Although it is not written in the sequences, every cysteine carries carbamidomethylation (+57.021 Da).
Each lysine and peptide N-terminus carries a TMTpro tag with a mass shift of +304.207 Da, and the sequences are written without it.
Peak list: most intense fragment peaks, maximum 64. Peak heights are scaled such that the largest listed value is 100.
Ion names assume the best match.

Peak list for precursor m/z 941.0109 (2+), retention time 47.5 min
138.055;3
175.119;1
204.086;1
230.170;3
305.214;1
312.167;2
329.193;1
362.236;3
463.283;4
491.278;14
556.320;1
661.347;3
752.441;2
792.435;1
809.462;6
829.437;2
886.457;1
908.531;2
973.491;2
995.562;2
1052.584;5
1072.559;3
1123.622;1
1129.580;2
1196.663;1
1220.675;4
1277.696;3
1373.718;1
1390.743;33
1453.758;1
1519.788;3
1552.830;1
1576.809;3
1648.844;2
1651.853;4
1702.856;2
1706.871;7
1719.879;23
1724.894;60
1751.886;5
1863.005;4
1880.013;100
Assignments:
* 175.119 = y(1)
* 305.214 = tag ion
* 312.167 = y(3)-NH3
* 329.193 = y(3)
* 362.236 = b(1)
* 463.283 = a(2)
* 491.278 = b(2)
* 556.320 = y(6)
* 661.347 = b(4)
* 752.441 = y(8)
* 792.435 = y(9)-NH3
* 809.462 = y(9)
* 829.437 = b(6)
* 886.457 = b(7)
* 908.531 = y(10)
* 973.491 = b(8)
* 995.562 = y(11)
* 1052.584 = y(12)
* 1072.559 = b(9)
* 1123.622 = y(13)
* 1129.580 = b(10)
* 1220.675 = y(14)
* 1277.696 = y(15)
* 1373.718 = y(16)-NH3
* 1390.743 = y(16)
* 1453.758 = b(14)
* 1519.788 = y(17)
* 1552.830 = b(15)
Plausible peptides:
1) GEP[+15.9949]GPAGSVGPVGAVGPR (prob. 0.90)
Modified residues: oxidation on P3; Formula: C75[13C]7H134N22[15N]2O26; Calculated monoisotopic mass: 1880.0077 Da; Error: -0.2 ppm; Matched intensity: 33%; Backbone bonds with an ion: 14 of 17; Protein match: Collagen alpha-2(I) chain (Col1a2, P02466); Residues: 985-1002; Measured neutral mass: 1880.007 Da; Order not shown by the fragments: P11-V12, G13-A14, G16-P17

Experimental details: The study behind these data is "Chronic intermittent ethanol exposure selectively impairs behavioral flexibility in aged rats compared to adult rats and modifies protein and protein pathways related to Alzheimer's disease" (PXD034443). Source organism: Rattus norvegicus. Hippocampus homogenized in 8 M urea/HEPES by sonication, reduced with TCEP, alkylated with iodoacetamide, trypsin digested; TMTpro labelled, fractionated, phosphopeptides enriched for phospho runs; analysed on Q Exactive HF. Sample details: material: hippocampus; time: young adult (8 weeks old at start); tmt mix: ethanol gavage and water gavage rats; fraction: 18. The proteins had been digested by trypsin. The instrument was Q Exactive HF.